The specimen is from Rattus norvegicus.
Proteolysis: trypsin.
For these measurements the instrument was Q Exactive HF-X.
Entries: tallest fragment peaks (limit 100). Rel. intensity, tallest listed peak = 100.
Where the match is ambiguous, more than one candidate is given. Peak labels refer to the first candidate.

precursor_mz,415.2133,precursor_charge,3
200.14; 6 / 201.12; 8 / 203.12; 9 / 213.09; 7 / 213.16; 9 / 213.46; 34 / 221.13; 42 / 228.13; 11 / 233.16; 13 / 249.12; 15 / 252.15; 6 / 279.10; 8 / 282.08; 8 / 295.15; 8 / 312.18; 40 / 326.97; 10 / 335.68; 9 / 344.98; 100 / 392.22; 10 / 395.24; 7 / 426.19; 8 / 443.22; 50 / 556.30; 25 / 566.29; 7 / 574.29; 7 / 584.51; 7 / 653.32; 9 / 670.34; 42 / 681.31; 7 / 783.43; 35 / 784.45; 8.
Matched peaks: y2 312.18, y3 443.22, y4 556.30, y5 670.34, y5 2+ 335.68, y6 783.43, y6 2+ 392.22, b2 213.09, b5 574.29, y2-NH3 295.15, y3-NH3 426.19, y5-NH3 653.32
Likeliest peptide: DPTFLNLMHR, probability 99%
Mods: none | Share of listed intensity explained: 44% | Protein: Cytochrome P450 2C11 (Cyp2c11, P08683) | Location: 191-200 | Taxon: Rattus norvegicus | Observed mass: 1242.618 Da | Order not shown by the fragments: D1-P2, T3-F4, H9-R10